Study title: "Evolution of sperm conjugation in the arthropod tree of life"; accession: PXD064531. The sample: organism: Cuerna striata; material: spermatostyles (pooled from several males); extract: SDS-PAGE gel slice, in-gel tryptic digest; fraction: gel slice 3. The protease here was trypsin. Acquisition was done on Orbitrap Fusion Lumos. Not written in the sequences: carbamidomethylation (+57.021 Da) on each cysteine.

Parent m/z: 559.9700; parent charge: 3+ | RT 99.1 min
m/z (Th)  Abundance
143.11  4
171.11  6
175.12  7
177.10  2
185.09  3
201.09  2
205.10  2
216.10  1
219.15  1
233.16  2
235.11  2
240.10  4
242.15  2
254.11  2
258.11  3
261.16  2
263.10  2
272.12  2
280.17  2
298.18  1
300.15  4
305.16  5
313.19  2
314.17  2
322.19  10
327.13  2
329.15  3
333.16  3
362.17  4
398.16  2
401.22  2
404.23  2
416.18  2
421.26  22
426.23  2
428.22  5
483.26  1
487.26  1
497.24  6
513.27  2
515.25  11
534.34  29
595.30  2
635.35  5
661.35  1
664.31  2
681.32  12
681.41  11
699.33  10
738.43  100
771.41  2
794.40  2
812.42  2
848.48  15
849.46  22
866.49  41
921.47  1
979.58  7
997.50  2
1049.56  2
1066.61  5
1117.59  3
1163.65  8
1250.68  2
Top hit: VAEQSPSLQGFLVFR (confidence 0.99)
Modified residues: none; Formula: C77H120N20O22; Theoretical neutral mass: 1676.8886 Da; Error: -0.3 ppm; Explained intensity: 86%; Bonds covered: 13 of 14; Protein: Tubulin alpha chain (g.28704, A0A1B6G5S4); Observed mass: 1676.888 Da; Order taken from the database: V1-A2
Matched peaks:
738.43 → y6
866.49 → y7
534.34 → y4
421.26 → y3
849.46 → y7-NH3
681.32 → b7-H2O
681.41 → y5
515.25 → b5
699.33 → b7
322.19 → y2
1163.65 → y10
175.12 → y1
979.58 → y8
171.11 → b2
497.24 → b5-H2O
305.16 → y2-NH3
428.22 → b4
1066.61 → y9
240.10 → int EQ-H2O
300.15 → b3
329.15 → int AEQ
333.16 → int QGF
258.11 → int EQ
185.09 → int SP
1250.68 → y11
997.50 → b10
242.15 → int LQ
426.23 → int PSLQ
416.18 → int AEQS
201.09 → int AE
404.23 → y3-NH3
812.42 → b8
177.10 → int GF-CO
280.17 → int PSL-H2O
261.16 → int FL
254.11 → int SPS-H2O
272.12 → int SPS
205.10 → int GF
233.16 → int FL-CO
483.26 → int PSLQG
487.26 → a5
298.18 → int PSL
216.10 → int QS